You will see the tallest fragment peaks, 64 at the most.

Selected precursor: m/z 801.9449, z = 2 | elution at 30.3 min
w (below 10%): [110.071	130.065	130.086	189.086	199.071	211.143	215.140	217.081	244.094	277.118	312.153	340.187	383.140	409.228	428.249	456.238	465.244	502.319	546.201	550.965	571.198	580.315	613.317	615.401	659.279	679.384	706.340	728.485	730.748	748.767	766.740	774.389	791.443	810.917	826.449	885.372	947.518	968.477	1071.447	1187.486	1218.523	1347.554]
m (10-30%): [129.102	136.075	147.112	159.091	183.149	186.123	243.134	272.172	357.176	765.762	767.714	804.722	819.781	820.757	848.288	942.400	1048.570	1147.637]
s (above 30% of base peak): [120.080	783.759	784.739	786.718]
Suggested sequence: LENVVTGVNLVFNGK (0.99)
Modified residues: none; Elemental formula: C72H119N19O22; Theoretical neutral mass: 1601.8777 Da; Explained intensity: 23%; Order not shown by the fragments: L1-E2, G7-V8, N9-V11, F12-G14
Peak identities:
immonium F	120.080
y1-H2O	129.102
y1-NH3	130.086
y1	147.112
y2-H2O	186.123
a2	215.140
b2	243.134
b3	357.176
a4	428.249
b4	456.238
y4	465.244
y7	791.443
y9	947.518
y10	1048.570
y11	1147.637

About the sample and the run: Proteolysis was carried out with trypsin. Fragmentation: HCD; instrument: Orbitrap Exploris 480.